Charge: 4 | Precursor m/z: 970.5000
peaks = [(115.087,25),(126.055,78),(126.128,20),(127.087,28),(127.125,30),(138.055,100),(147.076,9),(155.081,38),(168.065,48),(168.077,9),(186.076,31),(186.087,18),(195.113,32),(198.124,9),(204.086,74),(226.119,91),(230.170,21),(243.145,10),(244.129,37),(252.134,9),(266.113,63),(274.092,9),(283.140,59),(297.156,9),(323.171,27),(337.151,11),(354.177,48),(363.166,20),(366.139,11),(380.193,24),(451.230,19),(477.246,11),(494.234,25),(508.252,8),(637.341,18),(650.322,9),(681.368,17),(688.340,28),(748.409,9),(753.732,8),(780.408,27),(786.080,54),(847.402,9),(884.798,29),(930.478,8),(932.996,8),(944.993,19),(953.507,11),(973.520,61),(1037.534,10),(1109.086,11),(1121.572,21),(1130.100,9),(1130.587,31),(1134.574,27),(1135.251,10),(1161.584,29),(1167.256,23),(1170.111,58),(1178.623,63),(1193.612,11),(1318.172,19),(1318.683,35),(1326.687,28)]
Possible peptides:
* QGPPPPAGGNPQQPQAPPAGQPQGPPRPPQGGRPSRPPQ picked at isotope +1 (85%)
Modifications: none; Matched intensity: 52%; Residues whose order the peaks leave open: Q1-G2, P6-Q13, P14-A16, P18-Q21, P22-R27, P28-R33, P34-P37
Assigned peaks: [(147.08, "y1"), (244.13, "y2"), (681.37, "y6"), (637.34, "y12²⁺"), (953.51, "y18²⁺"), (1130.10, "y22²⁺"), (753.73, "y22³⁺"), (1178.62, "y23²⁺"), (786.08, "y23³⁺"), (1326.69, "y26²⁺"), (884.80, "y26³⁺"), (1134.57, "y34³⁺"), (186.09, "b2"), (283.14, "b3"), (380.19, "b4"), (477.25, "b5"), (226.12, "y2-H2O"), (323.17, "y3-H2O"), (944.99, "y18-NH3²⁺"), (1037.53, "y20-NH3²⁺"), (1121.57, "y22-NH3²⁺"), (1170.11, "y23-NH3²⁺"), (1318.17, "y26-NH3²⁺"), (168.08, "b2-H2O"), (266.11, "b3-NH3"), (363.17, "b4-NH3"), (252.13, "internal GPP"), (297.16, "internal PQA"), (354.18, "internal PQQ"), (451.23, "internal PQQP"), (494.23, "internal PPAGGN"), (650.32, "internal PQQPQA"), (1318.68, "y26-NH3²⁺ 13C")]

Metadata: Organism(s): Homo sapiens. Sample conditions: material: induced sputum supernatant. Ions fragmented via HCD.